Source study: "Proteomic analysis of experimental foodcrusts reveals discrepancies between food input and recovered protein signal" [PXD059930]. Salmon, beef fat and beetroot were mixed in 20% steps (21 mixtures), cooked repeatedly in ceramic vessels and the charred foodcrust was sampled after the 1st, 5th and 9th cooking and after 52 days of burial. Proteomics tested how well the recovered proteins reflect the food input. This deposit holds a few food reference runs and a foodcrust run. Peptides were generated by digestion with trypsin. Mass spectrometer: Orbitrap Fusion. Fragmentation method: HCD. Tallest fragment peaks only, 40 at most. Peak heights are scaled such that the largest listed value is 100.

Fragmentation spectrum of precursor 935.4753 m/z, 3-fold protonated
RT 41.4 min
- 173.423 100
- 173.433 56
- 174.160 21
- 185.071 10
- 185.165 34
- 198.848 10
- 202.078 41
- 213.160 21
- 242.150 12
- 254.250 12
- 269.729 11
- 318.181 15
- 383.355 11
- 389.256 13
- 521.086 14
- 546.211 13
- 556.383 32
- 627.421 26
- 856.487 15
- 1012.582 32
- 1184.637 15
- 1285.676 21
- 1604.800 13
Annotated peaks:
185.165 → a2
213.160 → b2
318.181 → int. GFL
556.383 → y5
627.421 → y6
856.487 → y8
1012.582 → y10
1184.637 → y12
1285.676 → y13
1604.800 → y16
Candidates:
1. IVGFLQGQDEITAM[+15.9949]TGDGVNDAPALKK	90%
Modified residues: oxidation on M14
Theoretical neutral mass: 2803.4062 Da
Intensity explained: 41%
Bond coverage: 8 of 26
Protein match: Calcium-transporting ATPase (atp2a1l, A0A1S3NFL1)
Species: Salmo salar
Neutral mass: 2803.404 Da